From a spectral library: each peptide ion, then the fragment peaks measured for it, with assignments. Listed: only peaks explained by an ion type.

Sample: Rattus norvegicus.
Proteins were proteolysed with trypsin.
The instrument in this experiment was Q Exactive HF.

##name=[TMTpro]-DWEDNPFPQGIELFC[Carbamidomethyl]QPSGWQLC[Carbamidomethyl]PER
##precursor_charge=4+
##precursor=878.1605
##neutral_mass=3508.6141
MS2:
	2302.075(6) <y19>
	1664.731(8) <y13>
	1517.662(12) <y12>
	1490.688(7) <b10>
	1357.632(9) <y11>
	1229.573(90) <y10>
	1208.554(36) <b7>
	1191.528(15) <b7-NH3>
	1180.559(10) <a7>
	1132.521(13) <y9>
	1061.486(12) <b6>
	1045.489(15) <y8>
	988.466(7) <y7>
	964.433(100) <b5>
	947.407(7) <b5-NH3>
	936.438(7) <a5>
	850.390(38) <b4>
	802.388(16) <y6>
	735.364(21) <b3>
	674.329(16) <y5>
	638.349(12) <int(PQGIEL)>
	606.321(14) <b2>
	561.245(18) <y4>
	525.267(16) <int(PQGIE)>
	420.241(10) <b1>
	401.214(22) <y3>
	396.224(10) <int(PQGI)>
	289.096(7) <int(C[Carbamidomethyl]Q)>
	283.140(16) <int(PQG)>
	230.077(5) <int(DN)>
	226.119(13) <int(PQ)>
	175.119(9) <y1>
	159.092(8) <imm. W>
	120.081(20) <imm. F>
END
Match confidence: very high

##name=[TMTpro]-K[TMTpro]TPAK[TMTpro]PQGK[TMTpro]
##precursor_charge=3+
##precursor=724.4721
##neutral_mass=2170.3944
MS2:
	1664.066(11) <b7>
	1438.956(78) <b5>
	1434.891(9) <y8>
	1410.960(16) <a5>
	1333.844(33) <y7>
	1165.754(15) <y5>
	838.564(26) <b2>
	737.516(30) <b1>
	733.452(100) <y4>
	508.341(18) <y2>
	305.214(14) <cleaved tag>
END
Match confidence: very high